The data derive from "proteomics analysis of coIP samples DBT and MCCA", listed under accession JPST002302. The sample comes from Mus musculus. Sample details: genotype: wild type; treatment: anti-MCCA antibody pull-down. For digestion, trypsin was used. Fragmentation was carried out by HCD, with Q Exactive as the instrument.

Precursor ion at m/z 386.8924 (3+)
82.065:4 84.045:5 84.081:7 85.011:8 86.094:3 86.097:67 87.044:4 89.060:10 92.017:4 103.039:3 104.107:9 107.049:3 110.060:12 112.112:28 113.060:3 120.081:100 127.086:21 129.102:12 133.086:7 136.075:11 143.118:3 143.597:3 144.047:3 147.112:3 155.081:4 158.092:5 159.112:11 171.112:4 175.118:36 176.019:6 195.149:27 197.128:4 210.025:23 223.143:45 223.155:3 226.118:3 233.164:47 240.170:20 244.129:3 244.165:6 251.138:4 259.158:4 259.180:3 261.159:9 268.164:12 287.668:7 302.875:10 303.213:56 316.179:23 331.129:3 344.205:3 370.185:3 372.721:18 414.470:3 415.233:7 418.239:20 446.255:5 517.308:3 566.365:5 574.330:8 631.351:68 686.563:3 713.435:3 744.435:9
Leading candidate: [+26.0157]-QIFLGGVDKR (0.85); else something else (0.15)
Monoisotopic mass: 1157.6557 Da; Error: -0.3 ppm; Intensity explained: 67%; Cleavages seen: 9 of 9; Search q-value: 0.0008; From protein: ADP/ATP translocase 2 (Slc25a5, P51881); Residues: 97-106; Precursor neutral mass: 1157.655 Da; Order not fixed by the main ion series: none
Marked peaks: 175.12 = y1, 303.21 = y2, 418.24 = y3, 517.31 = y4, 259.16 = y4++, 574.33 = y5, 287.67 = y5++, 631.35 = y6, 316.18 = y6++, 744.44 = y7, 372.72 = y7++, 446.26 = y8++, 155.08 = b1, 268.16 = b2, 415.23 = b3, 158.09 = y1-NH3, 143.60 = y2-NH3++, 251.14 = b2-NH3, 127.09 = a1, 240.17 = a2, 143.12 = int. LG-CO, 171.11 = int. LG, 233.16 = int. IF-CO, 244.13 = int. DK, 261.16 = int. IF, 84.05 = imm. Q-NH3, 84.08 = imm. K-NH3, 86.10 = imm. L/I, 120.08 = imm. F